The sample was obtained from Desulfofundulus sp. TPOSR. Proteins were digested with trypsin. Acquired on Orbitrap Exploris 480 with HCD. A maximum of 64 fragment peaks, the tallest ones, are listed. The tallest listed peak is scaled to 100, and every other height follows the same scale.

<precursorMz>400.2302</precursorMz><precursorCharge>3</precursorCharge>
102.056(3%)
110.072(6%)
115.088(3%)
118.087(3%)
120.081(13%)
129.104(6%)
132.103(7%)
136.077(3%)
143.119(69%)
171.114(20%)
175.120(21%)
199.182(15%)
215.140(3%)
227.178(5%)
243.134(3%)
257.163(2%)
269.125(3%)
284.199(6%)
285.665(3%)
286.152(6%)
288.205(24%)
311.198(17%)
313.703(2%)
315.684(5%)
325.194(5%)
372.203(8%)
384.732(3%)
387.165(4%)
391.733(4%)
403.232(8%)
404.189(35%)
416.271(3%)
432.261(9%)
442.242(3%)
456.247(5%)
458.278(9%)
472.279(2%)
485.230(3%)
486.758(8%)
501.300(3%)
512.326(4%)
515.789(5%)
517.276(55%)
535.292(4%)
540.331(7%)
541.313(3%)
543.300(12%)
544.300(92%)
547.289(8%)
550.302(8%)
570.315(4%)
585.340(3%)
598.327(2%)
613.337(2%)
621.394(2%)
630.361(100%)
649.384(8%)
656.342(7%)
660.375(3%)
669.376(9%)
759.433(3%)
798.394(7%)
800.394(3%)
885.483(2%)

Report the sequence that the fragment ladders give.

The precursor sits at m/z 400.2302 with charge 3+, so the neutral mass is 1197.669 Da.

y-ion series, C-terminus onward, starting at 19.018 (water plus a proton):
y1 175.120: +156.102 = R
y2 288.205: +113.085 = L/I
y3 403.232: +115.027 = D
y4 550.302: +147.070 = F
What is left from the last y ion to MH+: 648.37 = a stretch of undetermined residues

The b ladder begins at 1.007 (a proton) and is read from the N-terminus:
b2 227.178: +226.171 = a gap consistent with L/I + L/I
b4 512.326: +285.148 = a gap, perhaps E + R, or V + W
b5 649.384: +137.058 = H

Reading, N- to C-terminus: [226.171 Da][285.148 Da]HFDLR (unresolved stretches are given as masses). Leu and Ile weigh the same, so both are written L.

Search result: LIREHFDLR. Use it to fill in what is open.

226.171 Da is LI, whose residues add up to 226.168.
285.148 Da is RE, whose residues add up to 285.144.
The whole peptide comes to 1197.662 Da, against 1197.669 measured.

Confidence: confident, 99%
Marked peaks:
| m/z | ion |
|---|---|
| 102.056 | immonium E |
| 110.072 | immonium H |
| 120.081 | immonium F |
| 175.120 | y1 |
| 199.182 | a2 |
| 227.178 | b2 |
| 288.205 | y2 |
| 325.194 | b5 2+ |
| 403.232 | y3 |
| 456.247 | b7 2+ |
| 486.758 | y7 2+ |
| 512.326 | b4 |
| 543.300 | y8 2+ |
| 550.302 | y4 |
| 649.384 | b5 |
| 798.394 | y6-H2O |